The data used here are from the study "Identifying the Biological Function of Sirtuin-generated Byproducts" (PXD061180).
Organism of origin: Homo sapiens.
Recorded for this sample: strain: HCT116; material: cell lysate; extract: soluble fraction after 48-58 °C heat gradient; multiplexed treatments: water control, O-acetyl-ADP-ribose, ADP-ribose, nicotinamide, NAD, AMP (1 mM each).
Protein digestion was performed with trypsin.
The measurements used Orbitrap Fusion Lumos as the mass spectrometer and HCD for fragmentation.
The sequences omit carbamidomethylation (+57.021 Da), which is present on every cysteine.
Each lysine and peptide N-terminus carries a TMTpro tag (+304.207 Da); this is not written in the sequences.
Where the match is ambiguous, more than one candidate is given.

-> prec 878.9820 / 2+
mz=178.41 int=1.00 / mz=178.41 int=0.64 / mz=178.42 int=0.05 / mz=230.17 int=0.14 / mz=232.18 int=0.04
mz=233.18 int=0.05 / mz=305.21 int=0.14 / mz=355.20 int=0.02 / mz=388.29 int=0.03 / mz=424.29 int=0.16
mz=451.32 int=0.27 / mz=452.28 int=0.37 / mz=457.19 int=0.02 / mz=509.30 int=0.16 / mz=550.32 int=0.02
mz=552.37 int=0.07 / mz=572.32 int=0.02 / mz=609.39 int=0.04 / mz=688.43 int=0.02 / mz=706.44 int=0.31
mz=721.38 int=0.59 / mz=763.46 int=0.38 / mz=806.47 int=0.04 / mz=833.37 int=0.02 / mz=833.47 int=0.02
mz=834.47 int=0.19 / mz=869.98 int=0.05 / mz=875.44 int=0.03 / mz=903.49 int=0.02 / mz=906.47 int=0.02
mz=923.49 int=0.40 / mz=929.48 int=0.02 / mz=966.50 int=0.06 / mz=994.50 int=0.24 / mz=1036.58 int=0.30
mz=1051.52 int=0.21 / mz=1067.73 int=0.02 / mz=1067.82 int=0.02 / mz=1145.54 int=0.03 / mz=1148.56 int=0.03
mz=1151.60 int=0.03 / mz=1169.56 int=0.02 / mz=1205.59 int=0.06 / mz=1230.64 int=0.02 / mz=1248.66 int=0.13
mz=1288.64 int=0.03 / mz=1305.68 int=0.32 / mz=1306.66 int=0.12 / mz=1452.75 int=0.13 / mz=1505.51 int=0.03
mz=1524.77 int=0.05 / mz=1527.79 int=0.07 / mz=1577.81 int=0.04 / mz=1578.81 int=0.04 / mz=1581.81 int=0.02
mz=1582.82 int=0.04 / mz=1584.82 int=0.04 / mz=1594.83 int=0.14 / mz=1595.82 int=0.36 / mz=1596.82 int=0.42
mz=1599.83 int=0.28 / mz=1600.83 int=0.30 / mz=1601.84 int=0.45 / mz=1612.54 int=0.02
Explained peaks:
y1: 451.32
y2: 552.37
y3: 609.39
y4: 706.44
y5: 763.46
y6: 923.49
y7: 1036.58
y8: 1151.60
y9: 1248.66
y10: 1305.68
b1: 452.28
b2: 509.30
b4: 721.38
b5: 834.47
b6: 994.50
b7: 1051.52
b9: 1205.59
y4-H2O: 688.43
y6-NH3: 906.47
y9-H2O: 1230.64
a1: 424.29
a5: 806.47
a6: 966.50
parent-H2O²⁺: 869.98
whole tag: 305.21
Putative IDs:
* FGPDICGPGTK (secure, 99%)
Chemical formula: C66[13C]14H127N15[15N]4O22S
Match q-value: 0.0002
Protein: Calreticulin (CALR, P27797)
Residues: 132-142
Protein's organism: Homo sapiens
Observed mass: 1755.949 Da
Termini: one end was not made by the enzyme
Stretches of unproven order: none